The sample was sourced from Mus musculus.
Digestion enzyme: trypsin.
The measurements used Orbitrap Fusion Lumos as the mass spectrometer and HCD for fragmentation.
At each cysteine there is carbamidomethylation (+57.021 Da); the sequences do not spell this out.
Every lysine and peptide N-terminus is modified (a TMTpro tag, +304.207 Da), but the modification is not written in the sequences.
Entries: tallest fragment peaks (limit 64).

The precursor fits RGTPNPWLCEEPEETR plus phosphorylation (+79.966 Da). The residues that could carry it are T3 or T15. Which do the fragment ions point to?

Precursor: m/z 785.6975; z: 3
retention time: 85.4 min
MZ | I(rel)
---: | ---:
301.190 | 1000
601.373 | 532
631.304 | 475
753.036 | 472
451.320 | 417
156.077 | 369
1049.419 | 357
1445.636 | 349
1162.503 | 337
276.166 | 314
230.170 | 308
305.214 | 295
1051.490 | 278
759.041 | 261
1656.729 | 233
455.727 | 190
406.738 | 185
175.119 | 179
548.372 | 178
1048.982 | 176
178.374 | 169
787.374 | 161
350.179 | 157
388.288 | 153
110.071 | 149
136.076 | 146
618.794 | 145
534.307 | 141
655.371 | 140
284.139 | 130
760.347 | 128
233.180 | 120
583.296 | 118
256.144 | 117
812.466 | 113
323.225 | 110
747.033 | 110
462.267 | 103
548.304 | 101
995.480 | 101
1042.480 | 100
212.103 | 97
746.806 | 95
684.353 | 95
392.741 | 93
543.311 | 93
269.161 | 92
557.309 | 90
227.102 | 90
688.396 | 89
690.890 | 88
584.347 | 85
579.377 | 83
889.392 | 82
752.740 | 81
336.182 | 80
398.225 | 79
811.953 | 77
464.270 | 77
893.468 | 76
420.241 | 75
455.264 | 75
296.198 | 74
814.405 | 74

The site is T3, and the peptide is written RGT[Phospho]PNPWLCEEPEETR. The fragment evidence, y_5 at 631.304, y_8 at 1049.419 and y_11 at 1445.636, agrees with T3 but not with T15.

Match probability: 99%
Ion assignments:
- y_1, 175.119
- int. PN, 212.103
- int. EP, 227.102
- int. PW-28, 256.144
- y_2, 276.166
- int. PW, 284.139
- b_3-98^2, 301.190
- tag ion, 305.214
- b_3^2, 350.179
- b_5-98^2, 406.738
- b_6-98^2, 455.264
- b_5^2, 455.727
- b_7-98^2, 548.304
- b_3-98, 601.373
- y_5, 631.304
- parent-98^3, 753.036
- y_6, 760.347
- b_5-98, 812.466
- y_7, 889.392
- y_8, 1049.419
- y_9, 1162.503
- y_11, 1445.636
- y_13, 1656.729